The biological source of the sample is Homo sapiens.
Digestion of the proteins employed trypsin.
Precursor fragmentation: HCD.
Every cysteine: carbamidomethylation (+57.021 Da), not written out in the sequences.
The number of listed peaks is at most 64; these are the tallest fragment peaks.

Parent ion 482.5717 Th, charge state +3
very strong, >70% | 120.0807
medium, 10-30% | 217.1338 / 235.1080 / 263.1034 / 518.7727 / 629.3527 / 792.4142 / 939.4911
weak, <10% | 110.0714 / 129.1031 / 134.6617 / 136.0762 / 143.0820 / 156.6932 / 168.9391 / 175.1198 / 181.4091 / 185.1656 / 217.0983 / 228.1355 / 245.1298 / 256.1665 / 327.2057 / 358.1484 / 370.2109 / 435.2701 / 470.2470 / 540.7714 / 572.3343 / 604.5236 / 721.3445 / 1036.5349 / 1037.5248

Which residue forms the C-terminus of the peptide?
Residue: arginine (R).

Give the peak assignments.
| m/z | ion |
|---|---|
| 110.07 | imm(H) |
| 120.08 | imm(F) |
| 136.08 | imm(Y) |
| 175.12 | y1 |
| 217.13 | internal FP-CO |
| 235.11 | a2 |
| 245.13 | internal FP |
| 263.10 | b2 |
| 435.27 | y3 |
| 470.25 | y7^2+ |
| 518.77 | y8^2+ |
| 572.33 | y4 |
| 629.35 | y5 |
| 792.41 | y6 |
| 939.49 | y7 |
| 1036.53 | y8 |

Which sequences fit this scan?
FDFPFYGHFLR (99%)

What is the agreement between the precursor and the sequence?
Using the theoretical m/z of 482.5715, one obtains an error of +0.3 ppm.

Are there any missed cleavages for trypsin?
None present.